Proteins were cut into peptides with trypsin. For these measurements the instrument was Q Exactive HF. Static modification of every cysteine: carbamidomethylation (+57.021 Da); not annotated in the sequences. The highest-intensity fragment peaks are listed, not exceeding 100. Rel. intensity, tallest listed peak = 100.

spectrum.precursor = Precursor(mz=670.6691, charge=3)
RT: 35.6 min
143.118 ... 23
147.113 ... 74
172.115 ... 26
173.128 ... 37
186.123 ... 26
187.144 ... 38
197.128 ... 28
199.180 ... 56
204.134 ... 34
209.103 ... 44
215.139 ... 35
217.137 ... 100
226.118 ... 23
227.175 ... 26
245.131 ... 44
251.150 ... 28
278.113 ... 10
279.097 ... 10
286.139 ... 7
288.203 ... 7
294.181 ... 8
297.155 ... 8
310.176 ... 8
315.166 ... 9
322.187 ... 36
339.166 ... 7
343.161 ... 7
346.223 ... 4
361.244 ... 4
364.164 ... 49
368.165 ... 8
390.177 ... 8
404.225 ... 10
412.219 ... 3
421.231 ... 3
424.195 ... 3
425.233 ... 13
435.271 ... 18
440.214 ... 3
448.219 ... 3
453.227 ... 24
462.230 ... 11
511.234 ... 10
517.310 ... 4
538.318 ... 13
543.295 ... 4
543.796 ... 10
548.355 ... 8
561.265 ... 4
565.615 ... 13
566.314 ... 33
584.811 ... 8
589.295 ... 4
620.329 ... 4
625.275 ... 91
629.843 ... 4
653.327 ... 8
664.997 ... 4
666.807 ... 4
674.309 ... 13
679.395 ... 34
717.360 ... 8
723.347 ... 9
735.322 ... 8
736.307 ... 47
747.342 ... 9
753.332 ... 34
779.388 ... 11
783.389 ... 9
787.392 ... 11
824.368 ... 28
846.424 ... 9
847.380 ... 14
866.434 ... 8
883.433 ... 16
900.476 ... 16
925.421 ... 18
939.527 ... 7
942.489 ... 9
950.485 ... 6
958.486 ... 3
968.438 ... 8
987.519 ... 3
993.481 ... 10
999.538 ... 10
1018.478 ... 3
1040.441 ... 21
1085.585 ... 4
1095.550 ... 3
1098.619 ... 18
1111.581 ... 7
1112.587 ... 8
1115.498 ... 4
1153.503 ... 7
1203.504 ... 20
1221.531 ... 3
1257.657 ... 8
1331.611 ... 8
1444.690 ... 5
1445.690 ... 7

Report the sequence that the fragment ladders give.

Precursor: m/z 670.6691; charge: 3+; neutral mass: 2008.985 Da.

y series, read from the C-terminus, starting from water plus a proton (19.018):
y1 147.113: +128.095 = K
y2 204.134: +57.021 = G
y3 364.164: +160.030 = C(+57.02)
y4 511.234: +147.070 = F
y? 625.275: +114.041 = tentatively N, or G + G
y? 753.332: +128.057 = Q
y? 824.368: +71.036 = A
y? 925.421: +101.053 = T
y? 1040.441: +115.020 = D
y? 1203.504: +163.063 = Y
y? 1331.611: +128.107 = K
y? 1444.690: +113.079 = L/I
Going from the last y ion to the whole peptide (MH+): 565.30 = unidentified residues

The b series goes from the N-terminus, and its starting value is a proton (1.007):
b2 245.131: +244.124 = a gap, perhaps F + P, or L/I + M
b4 453.227: +208.096 = a gap, perhaps A + H
b5 566.314: +113.087 = L/I
b6 679.395: +113.081 = L/I
b? 1085.585: +406.190 = unidentified residues
b? 1257.657: +172.072 = a gap, perhaps A + T

Combined: [gap 244.124][gap 208.096]LLKYDTAQ[gap 114.041]FCGK. These steps give only the mass of each gap. L is written for L/I.

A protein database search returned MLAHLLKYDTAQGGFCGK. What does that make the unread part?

244.124: ML, 244.125 by calculation
208.096: AH, 208.096 by calculation
114.041: GG, 114.043 by calculation
The peptide's calculated mass is 2008.986 Da.

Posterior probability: 99%
Fragment matches: {"217.137": "a2", "625.275": "y6", "147.113": "y1", "199.180": "internal LL-CO", "364.164": "y3", "736.307": "y7-NH3", "209.103": "internal AH", "245.131": "b2", "322.187": "internal LAH", "679.395": "b6", "204.134": "y2", "753.332": "y7", "566.314": "b5", "251.150": "internal HL", "824.368": "y8", "186.123": "y2-H2O", "227.175": "internal LL", "453.227": "b4", "1040.441": "y10", "1203.504": "y11", "435.271": "internal LAHL", "925.421": "y9", "883.433": "y16 2+", "538.318": "a5", "565.615": "y15 3+", "425.233": "a4", "779.388": "y14 2+", "279.097": "internal YD", "511.234": "y4", "1257.657": "b11", "1331.611": "y12", "584.811": "b10-H2O 2+", "390.177": "internal QGGF", "1445.690": "y13 isotope", "1444.690": "y13", "664.997": "parent-NH3 3+", "543.295": "b9 2+", "1085.585": "b9", "620.329": "b11-H2O 2+", "589.295": "y16 3+"}